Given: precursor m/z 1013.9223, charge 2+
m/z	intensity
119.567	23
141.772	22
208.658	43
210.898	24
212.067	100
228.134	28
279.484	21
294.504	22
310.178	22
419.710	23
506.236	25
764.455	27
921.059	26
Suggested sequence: LNM[Oxidation]DEFAM[Oxidation]GSSTENSAYK [60%]
Observed mass: 2025.830 Da
Fragment assignments: 310.178 -> y2, 228.134 -> b2

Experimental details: Organism of origin: Bacillus subtilis subsp. subtilis str. 168. The sample: strain: 168. Enzyme: trypsin. Instrument used: Q Exactive.